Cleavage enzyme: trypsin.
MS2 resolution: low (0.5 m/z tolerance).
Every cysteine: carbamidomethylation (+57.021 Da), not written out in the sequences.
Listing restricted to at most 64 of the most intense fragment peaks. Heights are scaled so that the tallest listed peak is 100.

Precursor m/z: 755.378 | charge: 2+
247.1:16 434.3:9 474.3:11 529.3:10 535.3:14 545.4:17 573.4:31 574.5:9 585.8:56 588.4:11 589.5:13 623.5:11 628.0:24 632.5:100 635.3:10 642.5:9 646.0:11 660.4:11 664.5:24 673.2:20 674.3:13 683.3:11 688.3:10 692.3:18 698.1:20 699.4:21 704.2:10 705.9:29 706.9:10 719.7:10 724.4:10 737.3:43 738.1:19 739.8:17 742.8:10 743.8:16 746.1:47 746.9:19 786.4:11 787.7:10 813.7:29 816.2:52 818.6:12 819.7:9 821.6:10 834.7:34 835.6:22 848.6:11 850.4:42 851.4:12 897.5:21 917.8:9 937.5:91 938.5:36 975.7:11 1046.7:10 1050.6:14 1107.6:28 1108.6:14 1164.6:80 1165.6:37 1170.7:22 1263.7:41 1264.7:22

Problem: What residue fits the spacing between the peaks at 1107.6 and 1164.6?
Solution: Here the gap is 57.0, a match for glycine (G) with its residue mass of 57.0.

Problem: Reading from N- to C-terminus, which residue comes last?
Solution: It is lysine (K).

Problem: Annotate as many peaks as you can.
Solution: 247.1 b2+, 434.3 y4+, 535.3 y5+, 545.4 a6+, 573.4 b6+, 574.5 b6+ isotope, 632.5 y12++, 642.5 b7-H2O+, 660.4 b7+, 664.5 y6+, 705.9 y13++, 746.1 precursor-H2O++, 850.4 y7+, 851.4 y7+ isotope, 937.5 y8+, 938.5 y8+ isotope, 975.7 b9+, 1050.6 y9+, 1107.6 y10+, 1108.6 y10+ isotope, 1164.6 y11+, 1165.6 y11+ isotope, 1263.7 y12+, 1264.7 y12+ isotope

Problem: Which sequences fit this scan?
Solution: VFVGGLSWETTGEK
Confidence: 99%